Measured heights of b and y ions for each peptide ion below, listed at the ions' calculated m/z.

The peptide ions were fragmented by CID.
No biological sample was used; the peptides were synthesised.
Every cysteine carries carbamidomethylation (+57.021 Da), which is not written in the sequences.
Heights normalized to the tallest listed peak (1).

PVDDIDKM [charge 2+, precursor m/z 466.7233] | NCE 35
<peaks>
150.058:0.14 = y(1)+
197.128:0.20 = b(2)+
278.153:0.20 = y(2)+
311.149:0.02 = y(5)++
312.155:0.13 = b(3)+
368.663:0.04 = y(6)++
392.198:0.14 = b(7)++
393.180:0.15 = y(3)+
418.197:0.07 = y(7)++
427.182:0.31 = b(4)+
506.264:0.19 = y(4)+
540.266:0.20 = b(5)+
621.291:0.13 = y(5)+
655.293:0.44 = b(6)+
736.318:1.00 = y(6)+
783.388:0.29 = b(7)+
835.387:0.18 = y(7)+
</peaks>

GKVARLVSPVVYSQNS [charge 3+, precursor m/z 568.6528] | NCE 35
<peaks>
186.124:0.02 = b(2)+
220.093:0.06 = y(2)+
313.211:0.03 = b(6)++
348.151:0.03 = y(3)+
356.229:0.02 = b(4)+
362.745:0.07 = b(7)++
406.261:0.06 = b(8)++
435.183:0.10 = y(4)+
454.787:0.03 = b(9)++
504.322:0.26 = b(10)++
512.330:0.03 = b(5)+
553.856:0.28 = b(11)++
598.247:0.12 = y(5)+
635.388:0.66 = b(12)++
674.865:0.01 = y(12)++
678.904:0.26 = b(13)++
697.315:0.05 = y(6)+
724.483:0.06 = b(7)+
742.933:1.00 = b(14)++
759.917:0.02 = y(14)++
796.384:0.02 = y(7)+
799.954:0.38 = b(15)++
811.515:0.04 = b(8)+
</peaks>

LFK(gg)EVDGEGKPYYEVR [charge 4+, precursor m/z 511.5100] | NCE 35
<peaks>
261.160:0.14 = b(2)+
274.187:0.06 = y(2)+
283.650:0.02 = y(4)++
316.674:0.02 = b(4)++
366.208:0.13 = b(5)++
399.868:0.09 = y(10)+++
403.230:0.04 = y(3)+
413.708:0.06 = y(6)++
423.721:0.15 = b(6)++
438.894:0.17 = b(11)+++
452.232:0.02 = b(7)++
471.233:0.09 = y(12)+++
493.249:0.14 = b(12)+++
503.298:0.15 = b(3)+
547.603:0.02 = b(13)+++
566.293:0.02 = y(4)+
570.788:0.08 = y(9)++
590.618:0.03 = b(14)+++
594.960:1.00 = y(14)+++
599.299:0.55 = y(10)++
632.340:0.08 = b(4)+
643.983:0.31 = y(15)+++
656.812:0.33 = y(11)++
657.838:0.34 = b(11)++
706.346:0.03 = y(12)++
729.357:0.01 = y(5)+
731.409:0.08 = b(5)+
739.370:0.02 = b(12)++
826.409:0.12 = y(6)+
846.436:0.03 = b(6)+
</peaks>

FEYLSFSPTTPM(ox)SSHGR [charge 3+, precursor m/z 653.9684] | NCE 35
<peaks>
277.118:0.12 = b(2)+
440.182:0.12 = b(3)+
543.753:0.14 = y(10)++
553.266:0.08 = b(4)+
640.298:0.05 = b(5)+
660.804:0.10 = y(12)++
704.320:0.73 = y(13)++
760.862:0.35 = y(14)++
787.366:0.08 = b(6)+
842.393:1.00 = y(15)++
874.398:0.01 = b(7)+
906.915:0.03 = y(16)++
1086.500:0.01 = y(10)+
</peaks>

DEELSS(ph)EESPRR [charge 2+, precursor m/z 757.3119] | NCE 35
<peaks>
374.119:0.02 = b(3)+
428.273:0.05 = y(3)+
487.203:0.02 = b(4)+
515.305:0.08 = y(4)+
570.756:0.03 = y(9)++
635.277:0.01 = y(10)++
644.347:0.03 = y(5)+
699.798:1.00 = y(11)++
773.390:0.03 = y(6)+
940.388:0.02 = y(7)+
999.319:0.01 = b(8)+
1027.420:0.01 = y(8)+
1339.505:0.01 = b(11)+
</peaks>

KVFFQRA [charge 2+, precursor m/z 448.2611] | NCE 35
<peaks>
228.171:0.06 = b(2)+
246.156:0.01 = y(2)+
334.679:0.01 = y(5)++
374.215:0.07 = y(3)+
375.239:0.04 = b(3)+
384.214:0.02 = y(6)++
403.737:0.04 = b(6)++
521.283:0.18 = y(4)+
522.307:0.06 = b(4)+
668.352:1.00 = y(5)+
767.420:0.55 = y(6)+
</peaks>

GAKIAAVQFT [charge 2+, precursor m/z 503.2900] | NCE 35
<peaks>
257.161:0.03 = b(3)+
267.134:0.21 = y(2)+
370.245:0.08 = b(4)+
395.193:0.65 = y(3)+
439.261:0.05 = y(8)++
441.282:0.34 = b(5)+
443.761:0.54 = b(9)++
474.779:0.09 = y(9)++
494.261:0.88 = y(4)+
512.319:0.16 = b(6)+
565.298:0.26 = y(5)+
611.388:1.00 = b(7)+
636.335:0.05 = y(6)+
739.446:0.45 = b(8)+
749.419:0.09 = y(7)+
877.514:0.02 = y(8)+
886.515:0.17 = b(9)+
</peaks>

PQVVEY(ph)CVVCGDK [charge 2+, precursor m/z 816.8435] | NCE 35
<peaks>
262.140:0.04 = y(2)+
319.161:0.05 = y(3)+
325.187:0.32 = b(3)+
339.168:0.02 = y(6)++
419.183:0.02 = y(7)++
424.255:0.18 = b(4)+
479.192:0.40 = y(4)+
540.698:0.03 = y(8)++
553.298:0.11 = b(5)+
578.260:0.20 = y(5)+
605.219:0.04 = y(9)++
654.754:0.07 = y(10)++
677.329:0.10 = y(6)+
704.288:0.06 = y(11)++
768.317:0.21 = y(12)++
796.328:0.29 = b(6)+
837.359:0.21 = y(7)+
956.358:0.12 = b(7)+
1055.427:0.19 = b(8)+
1080.389:0.38 = y(8)+
1154.495:0.29 = b(9)+
1209.432:0.61 = y(9)+
1308.500:1.00 = y(10)+
1314.526:0.08 = b(10)+
1371.547:0.06 = b(11)+
1407.568:0.52 = y(11)+
1486.574:0.14 = b(12)+
</peaks>

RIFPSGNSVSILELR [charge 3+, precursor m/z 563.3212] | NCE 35
<peaks>
175.119:0.02 = y(1)+
288.203:0.11 = y(2)+
322.211:0.03 = y(5)++
365.727:0.07 = y(6)++
386.709:0.02 = b(7)++
415.261:0.07 = y(7)++
417.246:0.41 = y(3)+
430.225:0.19 = b(8)++
458.777:0.03 = y(8)++
479.759:0.31 = b(9)++
514.314:0.13 = b(4)+
515.798:0.05 = y(9)++
523.275:0.16 = b(10)++
530.330:0.53 = y(4)+
544.309:0.03 = y(10)++
579.817:0.16 = b(11)++
601.346:0.02 = b(5)+
636.351:0.61 = y(12)++
643.414:0.17 = y(5)+
658.367:0.04 = b(6)+
700.880:0.29 = b(13)++
730.446:1.00 = y(6)+
757.422:0.17 = b(14)++
766.428:0.01 = y(14)++
772.410:0.05 = b(7)+
829.514:0.08 = y(7)+
859.442:0.09 = b(8)+
916.546:0.02 = y(8)+
958.510:0.08 = b(9)+
1045.542:0.02 = b(10)+
</peaks>

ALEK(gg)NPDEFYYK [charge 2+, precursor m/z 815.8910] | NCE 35
<peaks>
310.176:0.07 = y(2)+
314.171:0.02 = b(3)+
473.239:0.11 = y(3)+
538.240:0.03 = y(8)++
556.309:0.18 = b(4)+
620.308:0.19 = y(4)+
659.309:0.27 = y(9)++
670.352:0.23 = b(5)+
723.830:0.21 = y(10)++
749.350:0.16 = y(5)+
767.405:0.02 = b(6)+
780.372:0.06 = y(11)++
864.377:0.05 = y(6)+
882.432:0.06 = b(7)+
961.430:1.00 = y(7)+
1011.474:0.09 = b(8)+
1075.473:0.66 = y(8)+
1158.543:0.08 = b(9)+
1317.611:0.11 = y(9)+
1321.606:0.10 = b(10)+
1446.654:0.04 = y(10)+
1484.669:0.07 = b(11)+
</peaks>

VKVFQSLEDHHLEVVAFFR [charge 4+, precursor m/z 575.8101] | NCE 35
<peaks>
228.171:0.04 = b(2)+
235.132:0.01 = y(3)++
270.650:0.02 = y(4)++
320.184:0.05 = y(5)++
322.187:0.08 = y(2)+
327.239:0.01 = b(3)+
369.719:0.02 = y(6)++
418.896:0.02 = y(10)+++
457.239:0.01 = y(11)+++
469.256:0.30 = y(3)+
490.782:0.01 = y(8)++
521.604:0.41 = b(13)+++
523.779:0.01 = b(9)++
537.947:0.02 = y(13)+++
540.293:0.61 = y(4)+
554.626:0.51 = b(14)+++
559.311:0.01 = y(9)++
566.958:0.07 = y(14)+++
587.649:0.07 = b(15)+++
609.644:0.01 = y(15)+++
611.328:0.12 = b(16)+++
627.841:0.06 = y(10)++
639.361:0.21 = y(5)+
658.667:0.07 = y(16)+++
660.838:0.07 = b(11)++
685.354:0.08 = y(11)++
689.398:0.03 = b(6)+
691.690:1.00 = y(17)+++
717.380:0.06 = b(12)++
734.388:0.09 = y(18)+++
738.430:0.10 = y(6)+
749.875:0.17 = y(12)++
781.902:0.40 = b(13)++
806.418:0.05 = y(13)++
831.436:0.78 = b(14)++
849.934:0.07 = y(14)++
867.472:0.04 = y(7)+
880.970:0.20 = b(15)++
913.963:0.02 = y(15)++
916.489:0.05 = b(16)++
1046.552:0.01 = b(9)+
</peaks>

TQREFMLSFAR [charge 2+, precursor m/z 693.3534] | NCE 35
<peaks>
230.114:0.09 = b(2)+
246.156:0.05 = y(2)+
386.215:0.17 = b(3)+
393.224:0.12 = y(3)+
397.187:0.02 = b(6)++
436.228:0.02 = y(7)++
480.257:0.41 = y(4)+
497.245:0.03 = b(8)++
515.257:0.17 = b(4)+
570.779:0.19 = b(9)++
578.800:0.35 = y(9)++
593.341:0.38 = y(5)+
606.298:0.03 = b(10)++
642.830:0.21 = y(10)++
662.326:0.41 = b(5)+
724.381:0.40 = y(6)+
793.366:0.21 = b(6)+
871.449:0.83 = y(7)+
906.450:0.47 = b(7)+
993.482:0.30 = b(8)+
1000.492:1.00 = y(8)+
1140.551:0.48 = b(9)+
1156.593:0.02 = y(9)+
1211.588:0.64 = b(10)+
</peaks>

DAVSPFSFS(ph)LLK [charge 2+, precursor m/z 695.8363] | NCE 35
<peaks>
260.197:0.02 = y(2)+
286.140:0.31 = b(3)+
373.172:0.40 = b(4)+
461.228:0.09 = y(7)++
470.225:0.04 = b(5)+
540.279:0.14 = y(4)+
553.270:0.55 = y(9)++
602.804:0.65 = y(10)++
617.293:0.09 = b(6)+
638.323:0.16 = y(11)++
687.348:0.32 = y(5)+
774.380:0.12 = y(6)+
851.393:0.08 = b(8)+
921.448:0.21 = y(7)+
1018.392:0.98 = b(9)+
1105.533:1.00 = y(9)+
1131.476:0.01 = b(10)+
1204.601:0.04 = y(10)+
1244.560:0.07 = b(11)+
</peaks>